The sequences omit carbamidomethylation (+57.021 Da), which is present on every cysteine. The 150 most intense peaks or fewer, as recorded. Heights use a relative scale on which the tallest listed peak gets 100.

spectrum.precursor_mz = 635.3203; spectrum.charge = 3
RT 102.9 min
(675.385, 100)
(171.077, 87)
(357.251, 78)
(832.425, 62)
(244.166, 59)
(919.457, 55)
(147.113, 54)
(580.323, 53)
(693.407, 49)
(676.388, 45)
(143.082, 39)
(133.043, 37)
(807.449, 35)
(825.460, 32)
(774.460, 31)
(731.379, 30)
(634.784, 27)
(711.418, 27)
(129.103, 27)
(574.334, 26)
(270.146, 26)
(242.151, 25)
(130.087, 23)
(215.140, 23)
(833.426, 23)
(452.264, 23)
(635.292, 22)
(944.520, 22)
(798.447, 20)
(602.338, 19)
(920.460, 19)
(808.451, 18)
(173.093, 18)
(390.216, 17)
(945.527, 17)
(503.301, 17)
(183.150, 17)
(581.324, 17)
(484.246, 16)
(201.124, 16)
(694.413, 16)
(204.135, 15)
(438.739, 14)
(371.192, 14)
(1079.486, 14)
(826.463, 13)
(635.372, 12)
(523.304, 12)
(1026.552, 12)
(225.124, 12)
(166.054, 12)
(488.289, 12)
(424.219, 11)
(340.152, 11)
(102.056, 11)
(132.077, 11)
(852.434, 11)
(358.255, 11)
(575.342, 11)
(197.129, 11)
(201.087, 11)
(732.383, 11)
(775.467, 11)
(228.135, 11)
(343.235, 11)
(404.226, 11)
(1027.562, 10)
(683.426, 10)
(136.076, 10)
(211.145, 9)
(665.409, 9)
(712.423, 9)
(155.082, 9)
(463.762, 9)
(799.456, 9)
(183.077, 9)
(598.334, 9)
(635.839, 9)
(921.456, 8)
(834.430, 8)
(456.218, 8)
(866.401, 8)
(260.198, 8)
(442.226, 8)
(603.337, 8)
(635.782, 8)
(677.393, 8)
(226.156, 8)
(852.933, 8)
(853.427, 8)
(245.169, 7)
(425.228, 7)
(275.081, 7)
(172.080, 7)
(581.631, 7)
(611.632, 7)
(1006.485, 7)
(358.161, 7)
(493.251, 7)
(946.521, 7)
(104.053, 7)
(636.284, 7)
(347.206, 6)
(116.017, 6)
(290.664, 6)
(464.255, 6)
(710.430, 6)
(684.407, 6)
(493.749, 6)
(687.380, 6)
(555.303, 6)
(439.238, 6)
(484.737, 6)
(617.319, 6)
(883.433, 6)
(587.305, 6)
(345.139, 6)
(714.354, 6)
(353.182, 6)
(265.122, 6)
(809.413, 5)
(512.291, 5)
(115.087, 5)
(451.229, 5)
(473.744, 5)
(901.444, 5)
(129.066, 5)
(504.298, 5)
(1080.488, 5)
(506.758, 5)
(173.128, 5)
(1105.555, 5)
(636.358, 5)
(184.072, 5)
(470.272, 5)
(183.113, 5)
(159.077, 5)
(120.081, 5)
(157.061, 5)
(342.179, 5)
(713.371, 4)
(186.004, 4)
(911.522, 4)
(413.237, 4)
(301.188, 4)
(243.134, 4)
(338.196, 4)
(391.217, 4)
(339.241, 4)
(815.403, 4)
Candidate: EALRAGLNCSTENMPIK
Conf.: secure, 99%
Precursor mass error: +5.2 ppm | Protein: Eukaryotic translation initiation factor 2 subunit 1 (EIF2S1, P05198) | Neutral mass: 1902.939 Da
Annotated peaks: 147.113 [y1] | 260.198 [y2] | 357.251 [y3] | 488.289 [y4] | 602.338 [y5] | 731.379 [y6] | 832.425 [y7] | 919.457 [y8] | 1079.486 [y9] | 852.434 [y15++] | 201.087 [b2] | 470.272 [b4] | 598.334 [b6] | 711.418 [b7] | 825.460 [b8] | 413.237 [b8++] | 493.251 [b9++] | 129.103 [y1-H2O] | 130.087 [y1-NH3] | 339.241 [y3-H2O] | 713.371 [y6-H2O] | 714.354 [y6-NH3] | 815.403 [y7-NH3] | 901.444 [y8-H2O] | 451.229 [y8-H2O++] | 183.077 [b2-H2O] | 452.264 [b4-H2O] | 523.304 [b5-H2O] | 580.323 [b6-H2O] | 290.664 [b6-H2O++] | 693.407 [b7-H2O] | 347.206 [b7-H2O++] | 807.449 [b8-H2O] | 404.226 [b8-H2O++] | 484.246 [b9-H2O++] | 484.737 [b9-NH3++] | 102.056 [a1] | 173.093 [a2] | 683.426 [a7] | 129.066 [internal-AG] | 183.150 [internal-PI-CO] | 211.145 [internal-PI] | 228.135 [internal-LN] | 242.151 [internal-AGL] | 275.081 [internal-NC] | 345.139 [internal-TEN] | 104.053 [imm. M] | 133.043 [imm. C(cam)] | 358.255 [y3 isotope] | 493.749 [b9++ isotope] | 581.324 [b6-H2O isotope] | 603.337 [y5 isotope] | 694.413 [b7-H2O isotope] | 712.423 [b7 isotope] | 732.383 [y6 isotope] | 808.451 [b8-H2O isotope] | 826.463 [b8 isotope] | 833.426 [y7 isotope] | 834.430 [y7 2nd isotope] | 852.933 [y15++ isotope] | 920.460 [y8 isotope] | 921.456 [y8 2nd isotope] | 1080.488 [y9 isotope]

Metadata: This one is from Homo sapiens. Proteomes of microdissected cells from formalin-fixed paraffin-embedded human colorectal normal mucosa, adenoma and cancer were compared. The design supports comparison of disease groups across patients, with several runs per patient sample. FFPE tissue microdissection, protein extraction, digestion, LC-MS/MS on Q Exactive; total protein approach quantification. Digestion enzyme: trypsin. Fragmentation by HCD.